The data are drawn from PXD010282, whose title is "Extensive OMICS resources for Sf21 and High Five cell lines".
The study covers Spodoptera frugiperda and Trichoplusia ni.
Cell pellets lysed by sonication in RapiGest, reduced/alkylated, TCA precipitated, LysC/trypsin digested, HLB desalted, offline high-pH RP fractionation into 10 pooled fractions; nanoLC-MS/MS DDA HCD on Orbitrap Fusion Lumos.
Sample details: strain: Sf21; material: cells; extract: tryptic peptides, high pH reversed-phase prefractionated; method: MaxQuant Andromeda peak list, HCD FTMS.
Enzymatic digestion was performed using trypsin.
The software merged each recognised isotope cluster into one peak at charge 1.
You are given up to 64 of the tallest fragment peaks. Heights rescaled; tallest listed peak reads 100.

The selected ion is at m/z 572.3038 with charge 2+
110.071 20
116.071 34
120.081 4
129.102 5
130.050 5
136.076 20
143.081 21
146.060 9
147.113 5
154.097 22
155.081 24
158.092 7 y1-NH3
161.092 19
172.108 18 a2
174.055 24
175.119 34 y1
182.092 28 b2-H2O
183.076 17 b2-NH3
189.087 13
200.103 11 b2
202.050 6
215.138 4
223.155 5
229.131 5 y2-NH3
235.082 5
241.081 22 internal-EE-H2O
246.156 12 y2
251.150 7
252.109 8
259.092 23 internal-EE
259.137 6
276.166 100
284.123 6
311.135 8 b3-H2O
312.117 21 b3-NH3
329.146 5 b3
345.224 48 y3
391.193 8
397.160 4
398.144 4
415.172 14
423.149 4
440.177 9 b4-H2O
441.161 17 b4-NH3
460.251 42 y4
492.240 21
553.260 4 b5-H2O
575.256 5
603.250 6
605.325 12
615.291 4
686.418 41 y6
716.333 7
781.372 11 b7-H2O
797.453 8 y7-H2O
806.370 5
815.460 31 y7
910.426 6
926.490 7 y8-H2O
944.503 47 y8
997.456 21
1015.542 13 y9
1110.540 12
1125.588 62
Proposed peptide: QAEELLDVAR [99%]
Precursor mass error: -0.1 ppm
Share of listed intensity explained: 46%
Cleavages seen: 8 of 9